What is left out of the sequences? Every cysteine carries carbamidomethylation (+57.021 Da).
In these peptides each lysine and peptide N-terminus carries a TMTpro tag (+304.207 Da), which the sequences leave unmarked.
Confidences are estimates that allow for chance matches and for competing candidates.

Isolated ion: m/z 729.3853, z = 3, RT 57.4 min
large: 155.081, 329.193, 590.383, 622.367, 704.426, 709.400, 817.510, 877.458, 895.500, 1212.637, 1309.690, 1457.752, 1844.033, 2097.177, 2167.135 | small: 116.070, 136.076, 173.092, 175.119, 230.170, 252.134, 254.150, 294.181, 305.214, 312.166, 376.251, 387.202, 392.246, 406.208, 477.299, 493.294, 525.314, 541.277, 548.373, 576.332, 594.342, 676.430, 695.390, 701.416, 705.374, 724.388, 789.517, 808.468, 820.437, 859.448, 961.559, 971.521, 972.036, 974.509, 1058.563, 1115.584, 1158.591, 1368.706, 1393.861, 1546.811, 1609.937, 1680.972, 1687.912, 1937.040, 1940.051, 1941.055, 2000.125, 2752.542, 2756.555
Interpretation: STTEPGPPGYSVSPPVPGR (high, 99%)
Theoretical neutral mass: 2185.1340 Da
Error: +0.0 ppm
Cleavages seen: 15 of 18
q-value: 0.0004
Species: Rattus norvegicus
Measured neutral mass: 2185.134 Da
Order not shown by the fragments: E4-P5, P15-V16, P17-G18
Labelled peaks:
175.119 → y1
329.193 → y3
525.314 → y5
622.367 → y6
709.400 → y7
808.468 → y8
895.500 → y9
1058.563 → y10
1115.584 → y11
1212.637 → y12
1309.690 → y13
392.246 → b1
493.294 → b2
594.342 → b3
820.437 → b5
877.458 → b6
974.509 → b7
312.166 → y3-NH3
576.332 → b3-H2O
705.374 → b4-H2O
859.448 → b6-H2O
252.134 → internal PGP
254.150 → internal VPG
294.181 → internal PPV
406.208 → internal PGPPG
136.076 → Y immonium
305.214 → cleaved tag

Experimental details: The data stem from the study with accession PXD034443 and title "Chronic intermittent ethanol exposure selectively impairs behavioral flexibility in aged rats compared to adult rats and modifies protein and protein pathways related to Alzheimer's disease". Sample origin: Rattus norvegicus. Conditions of this sample: material: hippocampus; time: young adult (8 weeks old at start); tmt mix: ethanol gavage and water gavage rats; fraction: 19. Protease used: trypsin. Measurements were performed with Q Exactive HF as the instrument.